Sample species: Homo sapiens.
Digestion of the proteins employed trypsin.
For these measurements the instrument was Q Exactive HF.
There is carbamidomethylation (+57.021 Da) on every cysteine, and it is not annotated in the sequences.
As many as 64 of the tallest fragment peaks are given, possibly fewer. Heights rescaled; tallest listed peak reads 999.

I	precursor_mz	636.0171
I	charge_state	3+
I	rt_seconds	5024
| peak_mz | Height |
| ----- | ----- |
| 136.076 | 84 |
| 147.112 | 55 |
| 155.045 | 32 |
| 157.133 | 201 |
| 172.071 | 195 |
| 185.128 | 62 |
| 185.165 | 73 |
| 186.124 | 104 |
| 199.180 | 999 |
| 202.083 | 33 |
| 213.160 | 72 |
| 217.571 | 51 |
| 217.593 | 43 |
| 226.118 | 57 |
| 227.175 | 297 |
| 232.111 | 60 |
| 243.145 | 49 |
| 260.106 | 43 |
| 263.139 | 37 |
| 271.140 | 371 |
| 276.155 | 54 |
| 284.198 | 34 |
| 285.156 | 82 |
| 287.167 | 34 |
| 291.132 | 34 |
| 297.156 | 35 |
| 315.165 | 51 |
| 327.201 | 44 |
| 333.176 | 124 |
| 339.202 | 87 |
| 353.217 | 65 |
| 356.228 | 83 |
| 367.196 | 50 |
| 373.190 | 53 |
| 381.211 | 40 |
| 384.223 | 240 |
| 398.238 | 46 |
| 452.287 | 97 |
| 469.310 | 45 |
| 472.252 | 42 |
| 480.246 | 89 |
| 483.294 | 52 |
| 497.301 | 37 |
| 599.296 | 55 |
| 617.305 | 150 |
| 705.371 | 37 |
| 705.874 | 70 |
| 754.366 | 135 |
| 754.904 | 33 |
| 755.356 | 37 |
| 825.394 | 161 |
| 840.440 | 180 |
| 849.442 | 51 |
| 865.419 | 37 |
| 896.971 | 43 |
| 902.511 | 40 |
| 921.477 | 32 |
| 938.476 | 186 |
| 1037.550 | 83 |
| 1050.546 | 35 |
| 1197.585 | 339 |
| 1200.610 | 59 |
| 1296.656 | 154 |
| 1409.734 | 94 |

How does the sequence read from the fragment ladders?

Precursor: m/z 636.0171; charge: 3+; neutral mass: 1905.029 Da.

From a start of water plus a proton (19.018), the y ions read from the C-terminal end:
y2 276.155: +257.137 = a gap consistent with E + K, or R + T
y3 333.176: +57.021 = G
y4 480.246: +147.070 = F
y5 617.305: +137.059 = H
y6 754.366: +137.061 = H
y7 825.394: +71.028 = A
y8 938.476: +113.082 = L/I
y9 1037.550: +99.074 = V
y10 1197.585: +160.035 = C(+57.02)
y11 1296.656: +99.071 = V
y12 1409.734: +113.078 = L/I
Spacing between the final y ion and MH+: 496.30 = a gap, not read here

With a proton (1.007) as the starting point, the b ladder from the N-terminus reads:
b2 227.175: +226.168 = maybe L/I + L/I
b3 284.198: +57.023 = G
b4 398.238: +114.040 = N
b5 497.301: +99.063 = V

Sequence with mass gaps: {226.168}GNVLVCVLAHHFG{257.137}. L stands for leucine or isoleucine, which have the same mass.

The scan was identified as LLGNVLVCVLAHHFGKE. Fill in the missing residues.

LL weighs 226.168, for the gap of 226.168.
KE weighs 257.138, for the gap of 257.137.
The peptide's calculated mass is 1905.029 Da.

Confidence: 0.99
Assignments: 157.133 = int(LA-CO) | 172.071 = int(GN) | 185.128 = int(LA) | 185.165 = int(VL-CO) | 186.124 = int(GK) | 199.180 = a2 | 213.160 = int(VL) | 227.175 = b2 | 232.111 = y4-NH3^2 | 260.106 = int(VC) | 271.140 = int(GNV) | 276.155 = y2 | 284.198 = b3 | 285.156 = int(LGN) | 315.165 = y3-H2O | 327.201 = int(NVL) | 333.176 = y3 | 373.190 = int(LVC) | 381.211 = b4-NH3 | 384.223 = int(LGNV) | 398.238 = b4 | 469.310 = a5 | 480.246 = y4 | 497.301 = b5 | 599.296 = y10^2 | 617.305 = y5 | 705.371 = y12^2 | 754.366 = y6 | 754.904 = y13^2 | 825.394 = y7 | 840.440 = y15^2 | 896.971 = y16^2 | 938.476 = y8 | 1037.550 = y9 | 1197.585 = y10 | 1296.656 = y11 | 1409.734 = y12